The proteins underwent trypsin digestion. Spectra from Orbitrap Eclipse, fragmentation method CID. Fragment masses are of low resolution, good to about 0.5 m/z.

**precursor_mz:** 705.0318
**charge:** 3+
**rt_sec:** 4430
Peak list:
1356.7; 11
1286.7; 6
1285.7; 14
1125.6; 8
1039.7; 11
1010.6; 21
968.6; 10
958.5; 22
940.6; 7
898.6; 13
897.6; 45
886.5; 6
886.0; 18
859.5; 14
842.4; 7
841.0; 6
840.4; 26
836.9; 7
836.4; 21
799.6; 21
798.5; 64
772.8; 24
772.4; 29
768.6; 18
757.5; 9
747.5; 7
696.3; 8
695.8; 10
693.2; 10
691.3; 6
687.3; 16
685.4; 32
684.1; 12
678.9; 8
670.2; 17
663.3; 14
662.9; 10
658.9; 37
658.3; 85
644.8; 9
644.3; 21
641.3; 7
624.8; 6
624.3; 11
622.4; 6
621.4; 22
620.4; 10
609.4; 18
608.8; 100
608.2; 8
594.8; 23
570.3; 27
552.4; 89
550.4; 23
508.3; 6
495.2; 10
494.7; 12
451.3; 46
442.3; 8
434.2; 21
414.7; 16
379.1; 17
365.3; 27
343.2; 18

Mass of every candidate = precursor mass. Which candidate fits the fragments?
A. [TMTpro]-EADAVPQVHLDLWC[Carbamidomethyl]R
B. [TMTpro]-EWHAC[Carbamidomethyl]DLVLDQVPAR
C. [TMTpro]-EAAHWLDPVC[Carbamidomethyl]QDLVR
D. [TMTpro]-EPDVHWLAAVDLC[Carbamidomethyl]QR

B
Ion types: b and y; matched: 5 for A, 25 for B, 3 for C and 3 for D.

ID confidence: firm
Ions assigned:
| m/z | ion |
|---|---|
| 343.2 | y3 |
| 379.1 | b3²⁺ |
| 414.7 | b4²⁺ |
| 434.2 | b1 |
| 442.3 | y4 |
| 494.7 | b5²⁺ |
| 552.4 | b6²⁺ or y5-H2O |
| 570.3 | y5 |
| 608.8 | b7²⁺ |
| 620.4 | b2 |
| 658.3 | b8²⁺ |
| 678.9 | y12²⁺ |
| 685.4 | y6 |
| 747.5 | y13²⁺ |
| 757.5 | b3 |
| 772.4 | b10²⁺ |
| 798.5 | y7 |
| 799.6 | y7 iso1 |
| 836.4 | b11²⁺ |
| 840.4 | y14²⁺ |
| 886.0 | b12²⁺ |
| 897.6 | y8 |
| 898.6 | y8 iso1 |
| 1010.6 | y9 |
| 1125.6 | y10 |
| 1285.7 | y11 |
| 1286.7 | y11 iso1 |
| 1356.7 | y12 |